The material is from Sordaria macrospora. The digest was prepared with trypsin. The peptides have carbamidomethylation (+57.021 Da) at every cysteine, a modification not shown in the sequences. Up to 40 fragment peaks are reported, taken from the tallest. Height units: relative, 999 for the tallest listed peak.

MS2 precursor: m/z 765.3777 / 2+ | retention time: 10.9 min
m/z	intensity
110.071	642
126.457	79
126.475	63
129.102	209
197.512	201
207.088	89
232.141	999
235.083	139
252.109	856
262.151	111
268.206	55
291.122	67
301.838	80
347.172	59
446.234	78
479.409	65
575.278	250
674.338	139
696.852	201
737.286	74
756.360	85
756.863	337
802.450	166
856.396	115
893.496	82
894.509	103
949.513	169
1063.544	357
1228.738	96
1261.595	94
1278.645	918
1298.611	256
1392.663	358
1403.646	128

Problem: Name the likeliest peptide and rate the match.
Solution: HNSQNFKVEVDGR
Confidence in the match: very strong, 99%

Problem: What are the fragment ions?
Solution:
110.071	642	Imm-H
126.457	79	unknown
126.475	63	unknown
129.102	209	unknown
197.512	201	unknown
207.088	89	unknown
232.141	999	y2
235.083	139	b2-NH3
252.109	856	b2
262.151	111	unknown
268.206	55	unknown
291.122	67	unknown
301.838	80	unknown
347.172	59	y3
446.234	78	y4
479.409	65	unknown
575.278	250	y5
674.338	139	y6
696.852	201	y12²⁺
737.286	74	unknown
756.360	85	p-H2O²⁺
756.863	337	p-NH3²⁺
802.450	166	y7
856.396	115	b7
893.496	82	unknown
894.509	103	unknown
949.513	169	y8
1063.544	357	y9
1228.738	96	unknown
1261.595	94	y11-NH3
1278.645	918	y11
1298.611	256	b11
1392.663	358	y12
1403.646	128	unknown